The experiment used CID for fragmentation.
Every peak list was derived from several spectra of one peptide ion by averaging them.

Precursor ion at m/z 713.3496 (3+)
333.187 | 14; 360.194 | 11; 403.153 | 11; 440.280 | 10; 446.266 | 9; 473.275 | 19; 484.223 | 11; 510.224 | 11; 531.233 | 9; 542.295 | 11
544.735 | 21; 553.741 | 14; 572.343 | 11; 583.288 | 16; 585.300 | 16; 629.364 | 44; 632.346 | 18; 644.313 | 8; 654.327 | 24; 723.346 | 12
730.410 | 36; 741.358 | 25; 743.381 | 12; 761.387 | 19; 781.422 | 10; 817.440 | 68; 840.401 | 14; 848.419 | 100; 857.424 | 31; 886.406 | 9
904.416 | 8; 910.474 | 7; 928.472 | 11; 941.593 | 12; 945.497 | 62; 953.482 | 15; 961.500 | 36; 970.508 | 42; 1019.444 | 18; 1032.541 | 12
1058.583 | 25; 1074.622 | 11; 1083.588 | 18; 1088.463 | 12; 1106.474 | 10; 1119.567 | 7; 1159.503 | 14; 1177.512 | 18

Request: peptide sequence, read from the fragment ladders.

Converting the precursor at m/z 713.3496 (3+) to neutral mass gives 2137.027 Da.

y ladder as read from the C-terminus, with water plus a proton (19.018) as the base:
y2 333.187: +314.169 = possibly K + W
y3 446.266: +113.079 = L/I
y4 632.346: +186.080 = W
y5 761.387: +129.041 = E
y6 848.419: +87.032 = S
y7 961.500: +113.081 = L/I
y8 1032.541: +71.041 = A
y9 1119.567: +87.026 = S
What is left from the last y ion to MH+: 1018.47 = a gap (residues unknown)

With a proton (1.007) as the starting point, the b ladder from the N-terminus reads:
b? 484.223: +483.216 = a gap (residues unknown)
b? 583.288: +99.065 = V
b? 654.327: +71.039 = A
b? 741.358: +87.031 = S
b? 904.416: +163.058 = Y
b? 1019.444: +115.028 = D
b? 1106.474: +87.030 = S
b? 1177.512: +71.038 = A

These steps get as far as [483.216]VASYDSALSEWL[314.169], leaving the gaps open. Any L could be I.

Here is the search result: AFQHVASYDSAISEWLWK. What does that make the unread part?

The gap of 483.216 is AFQH, calculated 483.223.
The gap of 314.169 is WK, calculated 314.174.
Whole peptide: calculated 2137.027 Da, measured 2137.027.

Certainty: almost certain
Fragment assignments: 333.187 is y2, 403.153 is int SEW, 446.266 is y3, 484.223 is b4, 510.224 is b9^2, 544.735 is b10-H2O^2, 553.741 is b10^2, 583.288 is b5, 632.346 is y4, 654.327 is b6, 723.346 is b7-H2O, 741.358 is b7, 743.381 is y5-H2O, 761.387 is y5, 848.419 is y6, 886.406 is b8-H2O, 904.416 is b8, 961.500 is y7, 1019.444 is b9, 1032.541 is y8, 1088.463 is b10-H2O, 1106.474 is b10, 1119.567 is y9, 1159.503 is b11-H2O, 1177.512 is b11